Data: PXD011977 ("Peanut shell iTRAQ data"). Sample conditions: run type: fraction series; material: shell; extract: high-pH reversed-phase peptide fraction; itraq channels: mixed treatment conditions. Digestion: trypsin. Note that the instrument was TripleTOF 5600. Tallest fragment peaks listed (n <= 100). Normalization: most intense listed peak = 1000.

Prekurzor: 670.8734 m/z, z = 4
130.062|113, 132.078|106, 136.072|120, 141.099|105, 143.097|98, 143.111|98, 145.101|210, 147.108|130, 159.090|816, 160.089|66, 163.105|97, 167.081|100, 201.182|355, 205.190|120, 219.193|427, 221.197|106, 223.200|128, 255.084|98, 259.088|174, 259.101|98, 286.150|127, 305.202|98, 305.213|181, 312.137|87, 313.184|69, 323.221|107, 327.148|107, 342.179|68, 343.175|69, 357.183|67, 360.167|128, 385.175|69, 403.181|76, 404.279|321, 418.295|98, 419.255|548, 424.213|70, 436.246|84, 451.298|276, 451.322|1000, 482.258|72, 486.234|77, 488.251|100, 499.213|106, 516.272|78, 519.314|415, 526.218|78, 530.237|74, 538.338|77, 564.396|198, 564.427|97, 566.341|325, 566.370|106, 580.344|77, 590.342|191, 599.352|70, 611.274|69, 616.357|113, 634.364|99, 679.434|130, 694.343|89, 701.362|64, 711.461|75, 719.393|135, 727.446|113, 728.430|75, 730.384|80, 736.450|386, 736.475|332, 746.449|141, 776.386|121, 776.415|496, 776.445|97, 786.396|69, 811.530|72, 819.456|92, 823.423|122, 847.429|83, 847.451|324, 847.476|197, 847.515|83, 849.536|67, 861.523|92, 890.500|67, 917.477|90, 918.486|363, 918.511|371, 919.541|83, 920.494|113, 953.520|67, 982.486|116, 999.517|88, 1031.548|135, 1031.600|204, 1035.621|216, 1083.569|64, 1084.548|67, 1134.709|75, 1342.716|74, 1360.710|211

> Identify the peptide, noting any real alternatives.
{"(+304.21)-VN(+0.98)AEGAALQGSGWVWLGLDK(+304.21)": "very high"}

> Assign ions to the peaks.
159.090: Imm-W, 305.213: whole tag, 404.279: b1, 451.322: y1, 519.314: b2, 566.341: y2, 590.342: b3, 679.434: y3, 719.393: b4, 736.450: y4, 776.415: b5, 819.456: a6, 847.451: b6, 849.536: y5, 918.486: b7, 1035.621: y6, 1342.716: b12-18, 1360.710: b12

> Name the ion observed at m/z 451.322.
The ion y1 gives the peak at m/z 451.322; it corresponds to the last residue (K), charge 1+.

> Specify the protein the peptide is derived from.
Superoxide dismutase (Ahy_B10g104164, A0A444X4W6), residues 149 to 168; number of other genes with the same peptide: 1.

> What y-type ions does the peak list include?
y1, y2, y3, y4, y5 and y6.

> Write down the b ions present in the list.
b1, b2, b3, b4, b5, b6, b7 and b12.